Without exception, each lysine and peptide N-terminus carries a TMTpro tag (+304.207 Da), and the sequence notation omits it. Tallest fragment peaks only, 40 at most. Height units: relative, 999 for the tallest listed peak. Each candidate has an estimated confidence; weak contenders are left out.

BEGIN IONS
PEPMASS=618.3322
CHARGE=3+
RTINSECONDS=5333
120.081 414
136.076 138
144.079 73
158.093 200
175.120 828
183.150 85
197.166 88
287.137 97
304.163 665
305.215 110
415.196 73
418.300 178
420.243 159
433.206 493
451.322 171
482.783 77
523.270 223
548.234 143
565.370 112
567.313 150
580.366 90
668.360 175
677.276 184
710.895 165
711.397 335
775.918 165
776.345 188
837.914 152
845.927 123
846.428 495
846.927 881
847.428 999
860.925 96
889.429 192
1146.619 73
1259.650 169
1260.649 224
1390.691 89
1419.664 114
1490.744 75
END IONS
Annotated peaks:
120.081  immonium F
158.093  y1-NH3
175.120  y1
287.137  y2-NH3
304.163  y2
305.215  cleaved tag
415.196  y3-H2O
418.300  b1
433.206  y3
482.783  b5++
523.270  y8++
548.234  y4
565.370  b2
677.276  y5
710.895  b9++
776.345  y6
889.429  y7
Best hit: LFQDRLVEDEER (99%)
Modified residues: only the fixed ones
Monoisotopic mass: 1851.9651 Da
Error: +5.2 ppm
Explained intensity: 46%
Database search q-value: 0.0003
Taxon: Mus musculus
Observed mass: 1851.975 Da
Residues the ladder does not order: Q3-D4

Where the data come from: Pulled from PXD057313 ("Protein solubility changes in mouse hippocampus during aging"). The sample was obtained from Mus musculus. Recorded for this sample: run type: fraction series; material: hippocampus; fraction: 40. Digestion: trypsin. Precursors were fragmented using HCD; instrument: Orbitrap Exploris 480.